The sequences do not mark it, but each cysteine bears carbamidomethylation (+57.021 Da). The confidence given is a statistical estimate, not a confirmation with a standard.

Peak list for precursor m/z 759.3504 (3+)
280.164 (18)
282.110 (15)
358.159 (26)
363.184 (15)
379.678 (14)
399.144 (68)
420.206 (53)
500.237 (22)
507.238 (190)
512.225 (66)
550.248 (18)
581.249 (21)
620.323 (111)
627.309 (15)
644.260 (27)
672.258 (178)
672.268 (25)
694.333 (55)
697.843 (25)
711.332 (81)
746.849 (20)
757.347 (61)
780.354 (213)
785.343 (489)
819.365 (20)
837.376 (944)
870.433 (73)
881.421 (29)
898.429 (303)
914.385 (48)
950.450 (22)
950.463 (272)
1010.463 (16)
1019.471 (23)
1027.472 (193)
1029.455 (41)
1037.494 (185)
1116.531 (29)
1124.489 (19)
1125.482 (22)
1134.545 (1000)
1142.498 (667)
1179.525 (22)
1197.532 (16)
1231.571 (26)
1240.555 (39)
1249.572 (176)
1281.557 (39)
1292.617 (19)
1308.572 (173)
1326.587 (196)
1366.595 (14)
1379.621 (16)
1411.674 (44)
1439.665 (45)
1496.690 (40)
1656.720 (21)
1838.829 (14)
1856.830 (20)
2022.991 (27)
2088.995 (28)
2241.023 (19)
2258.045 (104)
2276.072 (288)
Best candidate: TCHLCLLEDPSLGCISGSEK (confident)
PTMs: only the fixed ones
Calculated monoisotopic mass: 2275.0283 Da
Precursor error: +0.5 ppm
Protein's organism: Mus musculus
Order not shown by the fragments: T1-H3, S18-K20
Ion assignments:
280.164 (18) "?"
282.110 (15) "?"
358.159 (26) "internal LED"
363.184 (15) "y3"
379.678 (14) "?"
399.144 (68) "b3"
420.206 (53) "y4"
500.237 (22) "?"
507.238 (190) "y5"
512.225 (66) "b4"
550.248 (18) "?"
581.249 (21) "?"
620.323 (111) "y6"
627.309 (15) "?"
644.260 (27) "a5"
672.258 (178) "b5"
672.268 (25) "?"
694.333 (55) "?"
697.843 (25) "?"
711.332 (81) "b12-18^2+"
746.849 (20) "?"
757.347 (61) "a6"
780.354 (213) "y7"
785.343 (489) "b6"
819.365 (20) "y8-18"
837.376 (944) "y8"
870.433 (73) "a7"
881.421 (29) "?"
898.429 (303) "b7"
914.385 (48) "?"
950.450 (22) "?"
950.463 (272) "y9"
1010.463 (16) "?"
1019.471 (23) "y10-18"
1027.472 (193) "b8"
1029.455 (41) "?"
1037.494 (185) "y10"
1116.531 (29) "y11-18"
1124.489 (19) "b9-18"
1125.482 (22) "b9-18 iso1"
1134.545 (1000) "y11"
1142.498 (667) "b9"
1179.525 (22) "?"
1197.532 (16) "?"
1231.571 (26) "y12-18"
1240.555 (39) "?"
1249.572 (176) "y12"
1281.557 (39) "?"
1292.617 (19) "?"
1308.572 (173) "b11-18"
1326.587 (196) "b11"
1366.595 (14) "?"
1379.621 (16) "?"
1411.674 (44) "a12"
1439.665 (45) "b12"
1496.690 (40) "b13"
1656.720 (21) "b14"
1838.829 (14) "b16-18"
1856.830 (20) "b16"
2022.991 (27) "?"
2088.995 (28) "?"
2241.023 (19) "?"
2258.045 (104) "?"
2276.072 (288) "?"

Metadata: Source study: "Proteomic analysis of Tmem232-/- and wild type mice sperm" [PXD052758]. Taxon: Mus musculus. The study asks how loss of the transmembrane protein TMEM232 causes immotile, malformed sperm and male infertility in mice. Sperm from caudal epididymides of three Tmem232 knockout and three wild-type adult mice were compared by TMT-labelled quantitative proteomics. Sample details: material: sperm from caudal epididymis; time: 8 weeks old; multiplexed genotypes: Tmem232 knockout and wild type. Digestion protease: trypsin. Instrument used: timsTOF Pro. Multiply charged fragments may be listed at their singly charged m/z, since the data were charge-deconvoluted.